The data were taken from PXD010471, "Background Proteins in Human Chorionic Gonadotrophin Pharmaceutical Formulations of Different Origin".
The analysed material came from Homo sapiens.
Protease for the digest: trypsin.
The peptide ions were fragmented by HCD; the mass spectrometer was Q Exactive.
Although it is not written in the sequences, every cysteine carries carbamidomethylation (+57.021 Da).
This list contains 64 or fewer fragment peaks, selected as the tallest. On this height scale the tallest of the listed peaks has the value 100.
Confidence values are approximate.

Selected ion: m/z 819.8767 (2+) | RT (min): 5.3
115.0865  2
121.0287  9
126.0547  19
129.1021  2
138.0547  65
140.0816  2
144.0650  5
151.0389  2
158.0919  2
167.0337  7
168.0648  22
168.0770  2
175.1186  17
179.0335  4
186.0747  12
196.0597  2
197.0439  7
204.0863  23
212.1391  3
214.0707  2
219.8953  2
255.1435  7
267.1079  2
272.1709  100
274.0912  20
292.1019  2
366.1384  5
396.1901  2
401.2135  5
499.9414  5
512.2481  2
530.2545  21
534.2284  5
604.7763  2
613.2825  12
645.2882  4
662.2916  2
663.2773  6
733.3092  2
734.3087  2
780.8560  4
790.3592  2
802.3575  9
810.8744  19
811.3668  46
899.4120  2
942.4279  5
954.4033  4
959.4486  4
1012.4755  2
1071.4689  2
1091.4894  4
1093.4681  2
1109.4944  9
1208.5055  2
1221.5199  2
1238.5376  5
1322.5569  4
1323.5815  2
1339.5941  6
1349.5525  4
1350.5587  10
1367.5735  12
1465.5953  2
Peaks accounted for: y1 175.12, y2 272.17, y3 401.21, y4 530.25, y5 645.29, y8 959.45, y10^2 613.28, b10 1109.49, b11 1238.54, b12 1367.57, y2-NH3 255.14, y4-H2O 512.25, y8-NH3 942.43, y9-NH3 1071.47, b2-H2O 168.08, b4-H2O 396.19, b5-NH3 534.23, b6-H2O 662.29, b6-NH3 663.28, b7-NH3 734.31, b10-H2O 1091.49, b11-NH3 1221.52, b12-NH3 1350.56, a2 158.09, parent-H2O^2 810.87, parent-NH3^2 811.37, internal-EH 267.11
Top hit: QGVEHEASRDEEPR (prob. 99%)
Modifications: none; Chemical formula: C65H103N23O27; Precursor mass error: -0.3 ppm; Matched intensity: 53%; Cleavages seen: 7 of 13; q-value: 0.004; From protein: Ly6/PLAUR domain-containing protein 3 (LYPD3, O95274); Observed mass: 1637.739 Da